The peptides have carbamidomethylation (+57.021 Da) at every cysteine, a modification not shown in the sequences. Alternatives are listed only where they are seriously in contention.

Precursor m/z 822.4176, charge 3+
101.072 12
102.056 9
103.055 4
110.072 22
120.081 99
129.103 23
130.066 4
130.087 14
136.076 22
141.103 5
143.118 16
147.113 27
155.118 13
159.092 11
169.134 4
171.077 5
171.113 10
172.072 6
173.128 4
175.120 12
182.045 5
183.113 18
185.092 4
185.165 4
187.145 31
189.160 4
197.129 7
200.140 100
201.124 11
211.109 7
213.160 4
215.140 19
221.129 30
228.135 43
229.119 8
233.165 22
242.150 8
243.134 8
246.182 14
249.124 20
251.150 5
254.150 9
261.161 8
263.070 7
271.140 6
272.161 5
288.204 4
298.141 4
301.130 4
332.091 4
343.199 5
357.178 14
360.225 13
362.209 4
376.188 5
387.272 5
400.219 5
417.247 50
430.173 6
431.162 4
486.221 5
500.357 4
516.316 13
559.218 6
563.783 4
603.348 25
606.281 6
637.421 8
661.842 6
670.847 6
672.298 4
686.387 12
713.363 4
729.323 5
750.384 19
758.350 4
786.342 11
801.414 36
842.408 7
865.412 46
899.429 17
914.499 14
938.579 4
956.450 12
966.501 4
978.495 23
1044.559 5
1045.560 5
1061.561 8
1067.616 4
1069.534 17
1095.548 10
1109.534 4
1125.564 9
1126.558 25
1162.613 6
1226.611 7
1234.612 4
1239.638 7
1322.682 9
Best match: NLEEYHLGIGITFIDM[Oxidation]SVGNVK [99%]
Monoisotopic mass: 2464.2308 Da
Intensity explained: 83%
Cleavages seen: 19 of 21
Organism: Homo sapiens
Residues the ladder does not order: N1-L2, Y5-H6
Fragment matches:
200.140	a2
120.081	imm. F
417.247	y4
865.412	y8
228.135	b2
801.414	y8-CH4SO
187.145	int(IT-CO)
221.129	int(TF-CO)
147.113	y1
1126.558	b10
603.348	y6
129.103	y1-H2O
978.495	y9
233.165	int(FI-CO)
136.076	imm. Y
110.072	imm. H
249.124	int(TF)
215.140	int(IT)
750.384	y7
899.429	b7
1069.534	b9
143.118	int(LG-CO)
357.178	b3
130.087	y1-NH3
246.182	y2
914.499	y9-CH4SO
516.316	y5
360.225	y3
686.387	y7-CH4SO
956.450	b8
201.124	int(ID-CO)
786.342	b6
171.113	int(LG)
1322.682	b12-H2O
1125.564	y10
102.056	imm. E
254.150	int(GIT-H2O)
229.119	int(ID)
1061.561	y10-CH4SO
243.134	int(LE)
261.161	int(FI)
211.109	b2-NH3
1239.638	b11
197.129	int(IT-H2O)
263.070	int(DM[Oxidation])
1226.611	y11
559.218	int(EEYH)
271.140	int(VGN)
661.842	b12-H2O²⁺
1162.613	y11-CH4SO
172.072	int(GN)
430.173	int(EYH)
670.847	b12²⁺
343.199	y3-NH3
272.161	int(GIT)
251.150	int(HL)
486.221	b4
376.188	int(FID)
400.219	y4-NH3
563.783	b10²⁺
301.130	int(YH)
758.350	a6
1109.534	b10-NH3
362.209	int(ITF)

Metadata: Sampled organism(s): Homo sapiens. Sample details: strain: U2OS; material: cells; treatment: MG132 (proteasome inhibitor); dose: 10 µM; time: 4 h; medium: DMEM with 10% fetal bovine serum; extract: diGly (K-ε-GG) antibody enrichment; fraction: pool P2. The enzyme used for digestion was trypsin. Fragmentation by HCD; spectra measured on Q Exactive.